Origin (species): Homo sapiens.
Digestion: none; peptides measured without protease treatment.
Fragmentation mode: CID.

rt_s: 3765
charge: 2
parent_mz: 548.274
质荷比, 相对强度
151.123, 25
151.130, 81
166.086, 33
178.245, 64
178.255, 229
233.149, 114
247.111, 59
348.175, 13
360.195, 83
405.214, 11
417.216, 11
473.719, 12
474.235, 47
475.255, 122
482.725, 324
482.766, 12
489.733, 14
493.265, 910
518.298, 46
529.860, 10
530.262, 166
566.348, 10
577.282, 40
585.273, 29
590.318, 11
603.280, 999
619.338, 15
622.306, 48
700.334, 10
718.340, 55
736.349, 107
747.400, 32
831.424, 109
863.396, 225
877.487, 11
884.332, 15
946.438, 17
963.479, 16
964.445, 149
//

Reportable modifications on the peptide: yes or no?
Yes, namely oxidation on M2.

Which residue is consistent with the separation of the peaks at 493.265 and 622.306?
The distance between the peaks is 129.041, which fits the residue mass of glutamate (E), 129.043.

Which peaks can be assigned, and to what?
y2 +TL	233.149
y4 +PY	493.265
y5 +E	622.306
y7 +GG	736.349
b2 +VM[Oxidation]	247.111
b3 +I	360.195
b4 +G	417.216
b5 +G	474.235
b6 +E	603.280
b7 +P	700.334
b8 +Y	863.396
b9 +T	964.445
y4-H2O	475.255
y7-H2O	718.340
y8-H2O	831.424
b6-H2O	585.273
b9-H2O	946.438

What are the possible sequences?
VM[Oxidation]IGGEPYTL (99%)

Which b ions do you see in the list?
b2, b3, b4, b5, b6, b7, b8 and b9.

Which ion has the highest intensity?
The identity of the m/z 603.280 peak is b6: the first 6 residues (VMIGGE), charge 1+.